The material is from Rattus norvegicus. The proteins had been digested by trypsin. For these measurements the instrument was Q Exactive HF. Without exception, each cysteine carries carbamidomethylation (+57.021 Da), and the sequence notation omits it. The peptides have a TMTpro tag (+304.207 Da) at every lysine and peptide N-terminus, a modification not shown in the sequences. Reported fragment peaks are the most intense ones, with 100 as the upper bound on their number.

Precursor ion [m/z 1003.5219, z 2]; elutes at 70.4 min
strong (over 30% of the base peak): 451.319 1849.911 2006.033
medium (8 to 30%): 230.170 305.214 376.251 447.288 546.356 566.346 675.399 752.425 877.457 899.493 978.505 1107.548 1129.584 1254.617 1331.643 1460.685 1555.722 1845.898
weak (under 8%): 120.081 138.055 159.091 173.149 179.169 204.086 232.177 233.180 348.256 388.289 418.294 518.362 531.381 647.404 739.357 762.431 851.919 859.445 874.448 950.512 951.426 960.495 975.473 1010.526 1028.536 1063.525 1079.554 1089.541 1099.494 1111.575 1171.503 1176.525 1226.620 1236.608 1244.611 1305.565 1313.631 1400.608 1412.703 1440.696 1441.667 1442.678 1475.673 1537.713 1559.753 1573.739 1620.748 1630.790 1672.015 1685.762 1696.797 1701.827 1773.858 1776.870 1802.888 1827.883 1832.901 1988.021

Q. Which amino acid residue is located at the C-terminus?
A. Lysine, symbol K.

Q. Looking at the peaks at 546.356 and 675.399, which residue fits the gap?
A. The interval measures 129.043 and matches glutamate (E), residue mass 129.043.

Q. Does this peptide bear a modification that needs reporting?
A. No modifications to list.

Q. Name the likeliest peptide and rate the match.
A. AAVESDTEFWDK, almost certain

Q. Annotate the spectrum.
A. 120.081 imm. F, 159.091 imm. W, 305.214 cleaved tag, 348.256 a1, 376.251 b1, 447.288 b2, 451.319 y1, 518.362 a3, 546.356 b3, 566.346 y2, 647.404 a4, 675.399 b4, 752.425 y3, 762.431 b5, 859.445 b6-H2O, 877.457 b6, 899.493 y4, 950.512 a7, 960.495 b7-H2O, 978.505 b7, 1010.526 y5-H2O, 1028.536 y5, 1079.554 a8, 1089.541 b8-H2O, 1107.548 b8, 1111.575 y6-H2O, 1129.584 y6, 1226.620 a9, 1236.608 b9-H2O, 1244.611 y7, 1254.617 b9, 1313.631 y8-H2O, 1331.643 y8, 1412.703 a10, 1440.696 b10, 1442.678 y9-H2O, 1460.685 y9, 1537.713 b11-H2O, 1555.722 b11, 1559.753 y10, 1630.790 y11, 2006.033 parent

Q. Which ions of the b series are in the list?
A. b1, b2, b3, b4, b5, b6, b7, b8, b9, b10 and b11.

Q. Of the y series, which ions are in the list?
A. y1, y2, y3, y4, y5, y6, y7, y8, y9, y10 and y11.

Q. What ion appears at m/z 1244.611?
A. Peak m/z 1244.611 -> y7: the last 7 residues (DTEFWDK), charge 1+.

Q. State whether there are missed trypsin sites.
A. None were missed.